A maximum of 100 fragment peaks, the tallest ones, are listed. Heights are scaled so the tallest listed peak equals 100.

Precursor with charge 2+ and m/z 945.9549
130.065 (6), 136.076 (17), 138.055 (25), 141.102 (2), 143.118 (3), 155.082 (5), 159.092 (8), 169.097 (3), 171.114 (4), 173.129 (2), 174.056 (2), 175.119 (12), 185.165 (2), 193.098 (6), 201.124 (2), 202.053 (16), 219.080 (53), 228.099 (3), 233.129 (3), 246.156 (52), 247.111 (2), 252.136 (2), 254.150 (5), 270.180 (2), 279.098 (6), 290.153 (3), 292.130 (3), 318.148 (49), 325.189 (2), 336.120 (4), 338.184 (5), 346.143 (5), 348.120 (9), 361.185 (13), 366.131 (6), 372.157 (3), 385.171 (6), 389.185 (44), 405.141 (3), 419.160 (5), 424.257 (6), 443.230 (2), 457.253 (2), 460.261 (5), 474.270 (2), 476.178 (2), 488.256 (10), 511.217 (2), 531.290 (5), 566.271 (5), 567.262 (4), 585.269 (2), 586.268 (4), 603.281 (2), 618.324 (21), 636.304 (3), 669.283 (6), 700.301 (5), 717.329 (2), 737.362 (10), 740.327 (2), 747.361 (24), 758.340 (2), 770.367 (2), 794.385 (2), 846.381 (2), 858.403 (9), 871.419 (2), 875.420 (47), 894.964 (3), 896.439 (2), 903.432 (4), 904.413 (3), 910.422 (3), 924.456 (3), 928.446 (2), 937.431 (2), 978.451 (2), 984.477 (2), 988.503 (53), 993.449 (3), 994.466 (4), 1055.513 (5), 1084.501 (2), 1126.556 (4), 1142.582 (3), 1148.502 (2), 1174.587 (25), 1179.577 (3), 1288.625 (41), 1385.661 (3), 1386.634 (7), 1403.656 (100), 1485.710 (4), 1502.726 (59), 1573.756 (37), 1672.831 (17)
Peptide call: AM[Oxidation]VAVDNWLQESGLDAR, uncertain, 50% / AM[Oxidation]VAVDNWLQESGIDAR, uncertain, 50%
The sequence fits with Ile and with Leu.
Annotation (top candidate): 143.118 int(VA-CO); 155.082 b2-CH4SO; 159.092 imm(W); 171.114 int(VA); 175.119 y1; 219.080 b2; 246.156 y2; 247.111 int(M[Oxidation]V); 254.150 b3-CH4SO; 270.180 int(VAV); 290.153 a3; 318.148 b3; 325.189 b4-CH4SO; 361.185 y3; 389.185 b4; 424.257 b5-CH4SO; 460.261 a5; 474.270 y4; 488.256 b5; 531.290 y5; 585.269 b6-H2O; 603.281 b6; 618.324 y6; 636.304 y11-NH3^2; 700.301 b7-NH3; 717.329 b7; 747.361 y7; 858.403 y8-NH3; 875.420 y8; 910.422 y16^2; 937.431 precursor-NH3^2; 988.503 y9; 1174.587 y10; 1288.625 y11; 1385.661 y12-H2O; 1386.634 y12-NH3; 1403.656 y12; 1485.710 y13-NH3; 1502.726 y13; 1573.756 y14; 1672.831 y15

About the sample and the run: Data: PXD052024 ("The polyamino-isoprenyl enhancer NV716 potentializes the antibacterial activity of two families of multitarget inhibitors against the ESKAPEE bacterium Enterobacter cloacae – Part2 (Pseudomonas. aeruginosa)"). The sample is from Pseudomonas aeruginosa BWHPSA046. Recorded for this sample: strain: PAO1; material: total cell lysate; extract: streptavidin enrichment of desthiobiotin-clicked proteins. Digested with trypsin. Acquisition was done on Q Exactive Plus. Peaks come from MaxQuant's processed lists, in which most multiply charged fragments are given as 1+.